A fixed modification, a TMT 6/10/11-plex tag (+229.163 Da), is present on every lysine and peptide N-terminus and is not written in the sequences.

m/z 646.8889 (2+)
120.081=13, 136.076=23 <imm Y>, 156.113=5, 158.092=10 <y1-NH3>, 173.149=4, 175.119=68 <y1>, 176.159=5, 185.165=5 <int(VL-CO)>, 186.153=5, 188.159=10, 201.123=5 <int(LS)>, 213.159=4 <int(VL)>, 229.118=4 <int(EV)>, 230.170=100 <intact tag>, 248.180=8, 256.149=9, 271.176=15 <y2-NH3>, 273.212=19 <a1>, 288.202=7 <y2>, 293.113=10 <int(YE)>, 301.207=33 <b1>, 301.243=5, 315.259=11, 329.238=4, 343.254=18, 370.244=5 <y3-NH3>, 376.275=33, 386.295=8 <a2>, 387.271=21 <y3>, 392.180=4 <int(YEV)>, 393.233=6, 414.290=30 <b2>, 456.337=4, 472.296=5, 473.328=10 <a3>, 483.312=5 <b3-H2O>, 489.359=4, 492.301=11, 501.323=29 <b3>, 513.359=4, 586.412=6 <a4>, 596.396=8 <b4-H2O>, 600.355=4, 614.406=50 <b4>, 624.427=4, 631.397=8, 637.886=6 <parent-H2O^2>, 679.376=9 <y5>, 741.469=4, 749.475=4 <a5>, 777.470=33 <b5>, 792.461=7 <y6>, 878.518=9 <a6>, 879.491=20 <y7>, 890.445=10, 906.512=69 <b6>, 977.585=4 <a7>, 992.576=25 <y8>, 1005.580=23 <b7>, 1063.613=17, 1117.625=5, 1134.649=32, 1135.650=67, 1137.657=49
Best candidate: ALSIYEVLR, 90%
Chemical formula: C57[13C]4H102N13[15N]O16 | Calculated mass: 1291.7703 Da | Share of listed intensity explained: 65% | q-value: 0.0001 | Precursor neutral mass: 1291.763 Da | Order not fixed by the main ion series: none

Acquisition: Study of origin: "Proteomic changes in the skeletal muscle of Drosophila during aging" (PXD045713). Derived from Drosophila melanogaster. Sample conditions: run type: fraction series; strain: w1118; material: thorax (skeletal muscle), male; mixed conditions: age 1 week and 8 weeks; fraction: 6. The digest was prepared with trypsin. Spectra from Orbitrap Fusion, fragmentation method HCD.